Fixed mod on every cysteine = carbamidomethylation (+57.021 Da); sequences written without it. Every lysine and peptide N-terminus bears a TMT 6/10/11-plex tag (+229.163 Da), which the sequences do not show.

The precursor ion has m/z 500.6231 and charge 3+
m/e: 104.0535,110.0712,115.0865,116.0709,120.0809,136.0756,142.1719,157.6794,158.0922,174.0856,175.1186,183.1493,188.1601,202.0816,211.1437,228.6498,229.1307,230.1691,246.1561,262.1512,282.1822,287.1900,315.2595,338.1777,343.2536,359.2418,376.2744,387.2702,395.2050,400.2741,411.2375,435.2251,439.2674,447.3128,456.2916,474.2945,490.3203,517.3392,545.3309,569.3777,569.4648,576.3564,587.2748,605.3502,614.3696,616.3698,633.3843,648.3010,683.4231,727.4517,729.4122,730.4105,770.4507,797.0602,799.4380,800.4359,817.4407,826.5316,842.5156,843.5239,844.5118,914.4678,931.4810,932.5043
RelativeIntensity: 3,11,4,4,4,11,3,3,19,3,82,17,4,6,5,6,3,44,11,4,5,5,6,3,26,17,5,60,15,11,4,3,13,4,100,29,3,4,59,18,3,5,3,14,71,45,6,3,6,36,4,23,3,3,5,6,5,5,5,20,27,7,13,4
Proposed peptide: IMAANSNLPLAR - near certain, 99%
Modified residues: only the fixed ones | Theoretical neutral mass: 1498.8493 Da | Mass error: -1.2 ppm | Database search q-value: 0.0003 | Protein match: Ribose-phosphate pyrophosphokinase (prs, A0A222ERM1) | Location: 3-14 | Observed mass: 1498.847 Da
Peaks accounted for: M immonium = 104.0535, y(1)-NH3+ = 158.0922, internal-NS-CO = 174.0856, y(1)+ = 175.1186, internal-LP-CO = 183.1493, internal-NS = 202.0816, internal-LP = 211.1437, y(4)++ = 228.6498, y(2)-NH3+ = 229.1307, tag ion = 230.1691, y(2)+ = 246.1561, internal-PLA = 282.1822, a(1)+ = 315.2595, b(1)+ = 343.2536, y(3)+ = 359.2418, y(4)-NH3+ = 439.2674, y(4)+ = 456.2916, b(2)+ = 474.2945, a(3)+ = 517.3392, b(3)+ = 545.3309, y(5)+ = 569.3777, b(4)+ = 616.3698, y(6)+ = 683.4231, b(5)+ = 730.4105, y(7)+ = 770.4507, b(6)-H2O+ = 799.4380, b(6)+ = 817.4407, b(7)+ = 931.4810

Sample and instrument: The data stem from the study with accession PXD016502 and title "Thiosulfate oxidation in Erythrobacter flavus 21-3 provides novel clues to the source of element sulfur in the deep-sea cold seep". Sampled organism(s): Qipengyuania flava. Sample conditions: strain: 21-3; genome: CP032228; material: cells; genotype: wild type; medium: 2216E marine broth in artificial seawater. The protein sample was treated with trypsin for digestion. How were the spectra acquired? On Q Exactive Plus, using HCD.